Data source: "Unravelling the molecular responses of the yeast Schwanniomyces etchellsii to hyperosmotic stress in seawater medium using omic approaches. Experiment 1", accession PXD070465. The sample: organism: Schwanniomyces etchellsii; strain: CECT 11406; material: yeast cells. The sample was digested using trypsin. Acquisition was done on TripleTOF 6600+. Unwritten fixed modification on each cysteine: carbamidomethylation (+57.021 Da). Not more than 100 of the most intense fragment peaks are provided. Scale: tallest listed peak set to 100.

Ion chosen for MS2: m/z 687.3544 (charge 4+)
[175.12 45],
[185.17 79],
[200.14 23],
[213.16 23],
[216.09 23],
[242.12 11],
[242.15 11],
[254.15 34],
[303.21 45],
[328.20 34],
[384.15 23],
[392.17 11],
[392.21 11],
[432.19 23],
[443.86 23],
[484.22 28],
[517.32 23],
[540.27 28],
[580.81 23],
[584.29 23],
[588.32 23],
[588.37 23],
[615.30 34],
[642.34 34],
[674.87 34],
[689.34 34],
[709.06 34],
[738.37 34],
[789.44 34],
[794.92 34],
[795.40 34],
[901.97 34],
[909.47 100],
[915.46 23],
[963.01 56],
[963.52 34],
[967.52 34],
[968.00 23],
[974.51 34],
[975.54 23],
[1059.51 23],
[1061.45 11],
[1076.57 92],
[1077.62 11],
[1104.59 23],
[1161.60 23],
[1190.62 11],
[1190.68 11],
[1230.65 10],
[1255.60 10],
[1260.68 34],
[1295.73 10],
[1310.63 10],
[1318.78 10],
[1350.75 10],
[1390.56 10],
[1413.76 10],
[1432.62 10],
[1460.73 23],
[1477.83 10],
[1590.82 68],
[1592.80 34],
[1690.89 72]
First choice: IVSEDCLLQVDQSAITGESLAVDKR
Certainty: 0.90
PTMs: only the fixed ones; Molecular formula: C115H196N32O43S; Intensity explained: 16%; Cleavages seen: 6 of 24; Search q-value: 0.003; Neutral mass: 2745.388 Da
Labelled peaks: y(1) 175.12, a(2) 185.17, b(2) 213.16, y(2) 303.21, y(4) 517.32, y(15)++ 795.40, y(9) 974.51, b(11)-NH3 1255.60